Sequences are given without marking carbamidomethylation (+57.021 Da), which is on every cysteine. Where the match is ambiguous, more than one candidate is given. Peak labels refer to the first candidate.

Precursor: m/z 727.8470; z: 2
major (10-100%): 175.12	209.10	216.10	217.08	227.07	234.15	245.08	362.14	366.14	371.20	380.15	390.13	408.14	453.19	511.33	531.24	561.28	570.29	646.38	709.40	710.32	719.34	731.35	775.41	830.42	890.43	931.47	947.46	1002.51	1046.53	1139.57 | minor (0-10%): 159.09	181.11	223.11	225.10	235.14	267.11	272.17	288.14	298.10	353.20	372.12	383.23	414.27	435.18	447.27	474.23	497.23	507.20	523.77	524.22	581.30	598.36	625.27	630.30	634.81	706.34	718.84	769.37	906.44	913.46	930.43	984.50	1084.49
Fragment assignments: 159.09: Imm-W, 181.11: int. HA-CO, 209.10: int. HA, 225.10: int. HS, 234.15: y2, 267.11: int. EH, 288.14: a2, 298.10: int. CH, 353.20: y3-H2O, 371.20: y3, 435.18: b3-H2O, 453.19: b3, 524.22: b4, 531.24: y4, 561.28: y10-H2O++, 570.29: y10++, 625.27: b5, 630.30: y5, 634.81: y11++, 706.34: b6-H2O, 718.84: precursor-H2O++, 719.34: precursor-NH3++, 731.35: y6, 830.42: y7, 906.44: b8-H2O, 913.46: y8-H2O, 931.47: y8, 984.50: y9-H2O, 1002.51: y9, 1084.49: b9, 1139.57: y10
Interpretation: WEHATVTVCHSK
Confidence: secure, 99%
Mods: only the fixed ones; Monoisotopic mass: 1453.6772 Da; Share of listed intensity explained: 48%; Neutral mass: 1453.679 Da; Order taken from the database: S11-K12

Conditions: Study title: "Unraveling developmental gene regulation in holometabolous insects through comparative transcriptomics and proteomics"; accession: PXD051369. Organism of origin: Bombyx mori. Experimental condition: material: whole animal; time: pupa, day 3 post-pupation; stage: pupa. Proteins were subjected to digestion with trypsin. The instrument in this experiment was Orbitrap Exploris 480; ions were fragmented by HCD.